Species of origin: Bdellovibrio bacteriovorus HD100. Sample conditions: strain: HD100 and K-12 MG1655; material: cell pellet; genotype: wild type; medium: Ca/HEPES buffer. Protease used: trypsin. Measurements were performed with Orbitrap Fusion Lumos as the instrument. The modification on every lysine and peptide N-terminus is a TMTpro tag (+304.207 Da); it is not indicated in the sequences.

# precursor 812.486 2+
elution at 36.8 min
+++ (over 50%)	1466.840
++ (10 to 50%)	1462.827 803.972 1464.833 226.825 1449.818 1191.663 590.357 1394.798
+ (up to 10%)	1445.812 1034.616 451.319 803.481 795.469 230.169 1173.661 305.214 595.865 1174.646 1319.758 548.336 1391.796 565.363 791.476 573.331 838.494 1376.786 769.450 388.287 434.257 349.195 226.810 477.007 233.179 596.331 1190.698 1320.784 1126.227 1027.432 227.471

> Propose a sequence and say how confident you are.
ERPVSSVNK
Est. probability: 0.98

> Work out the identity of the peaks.
451.319 y1, 565.363 y2, 838.494 y5, 1034.616 y7, 595.865 y8^2, 434.257 b1, 590.357 b2, 1173.661 b8, 548.336 y2-NH3, 573.331 b2-NH3, 769.450 b4-NH3, 803.481 precursor-H2O^2, 803.972 precursor-NH3^2, 305.214 intact tag

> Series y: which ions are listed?
y1, y2, y5, y7 and y8.

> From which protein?
Uncharacterized protein (Bd1904, Q6MLV0), residues 167 to 175.

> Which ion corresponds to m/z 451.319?
The signal at m/z 451.319 corresponds to y1, namely the last residue (K), charge 1+.